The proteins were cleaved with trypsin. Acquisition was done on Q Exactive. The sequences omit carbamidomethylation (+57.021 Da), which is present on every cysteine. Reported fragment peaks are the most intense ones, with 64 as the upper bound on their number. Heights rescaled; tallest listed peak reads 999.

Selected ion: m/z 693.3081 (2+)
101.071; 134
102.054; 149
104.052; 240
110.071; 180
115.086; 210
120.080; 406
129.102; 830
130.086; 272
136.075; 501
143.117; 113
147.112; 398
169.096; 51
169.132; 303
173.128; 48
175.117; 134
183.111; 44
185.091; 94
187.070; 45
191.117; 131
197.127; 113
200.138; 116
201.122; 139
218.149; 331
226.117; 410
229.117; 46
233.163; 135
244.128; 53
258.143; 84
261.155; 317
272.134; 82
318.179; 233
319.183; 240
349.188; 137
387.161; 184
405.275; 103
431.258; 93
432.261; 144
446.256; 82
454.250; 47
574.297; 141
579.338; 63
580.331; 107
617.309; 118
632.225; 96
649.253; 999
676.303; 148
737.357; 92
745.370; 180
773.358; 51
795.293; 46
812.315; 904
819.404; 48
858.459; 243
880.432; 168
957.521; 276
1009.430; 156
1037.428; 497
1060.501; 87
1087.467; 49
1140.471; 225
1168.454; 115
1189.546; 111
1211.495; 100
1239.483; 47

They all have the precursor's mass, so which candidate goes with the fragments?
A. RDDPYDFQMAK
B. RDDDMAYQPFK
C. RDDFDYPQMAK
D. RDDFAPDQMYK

Answer: C
Matched b and y fragment ions: 7 for A, 3 for B, 11 for C and 3 for D.

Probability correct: 99%
Explained peaks: 649.253 b5, 812.315 b6, 129.102 y1-H2O, 136.075 imm. Y, 1037.428 b8, 226.117 internal PQ, 120.080 imm. F, 147.112 y1, 218.149 y2, 130.086 y1-NH3, 104.052 imm. M, 1140.471 a9, 387.161 b3, 1009.430 a8, 574.297 y5, 201.122 y2-NH3, 349.188 y3, 101.071 imm. Q, 200.138 y2-H2O, 1168.454 b9, 1211.495 y10-H2O, 632.225 b5-NH3, 737.357 y6, 272.134 b2, 795.293 b6-NH3